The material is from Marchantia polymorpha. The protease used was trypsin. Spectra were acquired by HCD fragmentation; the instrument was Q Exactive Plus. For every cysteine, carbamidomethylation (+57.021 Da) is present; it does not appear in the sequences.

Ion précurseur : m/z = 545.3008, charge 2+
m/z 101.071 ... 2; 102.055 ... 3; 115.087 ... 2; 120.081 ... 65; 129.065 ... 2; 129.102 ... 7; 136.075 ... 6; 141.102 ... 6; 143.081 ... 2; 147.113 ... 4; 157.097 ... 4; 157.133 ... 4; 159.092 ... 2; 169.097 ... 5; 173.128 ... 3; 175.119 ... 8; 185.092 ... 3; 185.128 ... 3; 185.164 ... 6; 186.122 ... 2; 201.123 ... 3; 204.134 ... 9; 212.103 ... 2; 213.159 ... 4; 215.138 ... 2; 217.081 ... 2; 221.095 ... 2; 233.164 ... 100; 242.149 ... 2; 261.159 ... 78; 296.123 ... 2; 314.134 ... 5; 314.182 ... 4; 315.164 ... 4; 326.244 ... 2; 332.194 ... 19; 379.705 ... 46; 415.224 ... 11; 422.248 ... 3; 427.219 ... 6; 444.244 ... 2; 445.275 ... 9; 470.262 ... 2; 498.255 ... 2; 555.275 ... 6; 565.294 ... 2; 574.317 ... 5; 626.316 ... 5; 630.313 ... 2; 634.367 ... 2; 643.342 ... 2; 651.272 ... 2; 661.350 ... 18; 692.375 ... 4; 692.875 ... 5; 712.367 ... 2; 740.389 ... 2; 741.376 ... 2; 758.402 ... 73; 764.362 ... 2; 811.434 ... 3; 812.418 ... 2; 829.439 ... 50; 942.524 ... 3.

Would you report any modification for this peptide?
No, none to report.

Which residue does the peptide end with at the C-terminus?
Lysine, written K.

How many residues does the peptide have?
It contains 10 residues.

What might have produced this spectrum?
  FLAPSELQGK, probability 0.99

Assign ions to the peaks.
mz,ion
147.113,y1
204.134,y2
445.275,y4
574.317,y5
661.350,y6
379.705,y7++
829.439,y8
415.224,y8++
942.524,y9
261.159,b2
332.194,b3
758.402,b7
129.102,y1-H2O
186.122,y2-H2O
315.164,y3-NH3
643.342,y6-H2O
741.376,y7-NH3
811.434,y8-H2O
812.418,y8-NH3
314.182,b3-H2O
740.389,b7-H2O
233.164,a2
141.102,int. AP-CO
157.097,int. PS-CO
157.133,int. LA-CO
169.097,int. AP
185.092,int. PS
185.128,int. LA
217.081,int. SE
242.149,int. LQ
296.123,int. PSE-H2O
314.134,int. PSE
427.219,int. PSEL
555.275,int. PSELQ
101.071,imm Q
102.055,imm E
120.081,imm F

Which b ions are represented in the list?
b2, b3 and b7.

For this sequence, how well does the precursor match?
From the calculated m/z, 545.3006, an error of +0.4 ppm follows.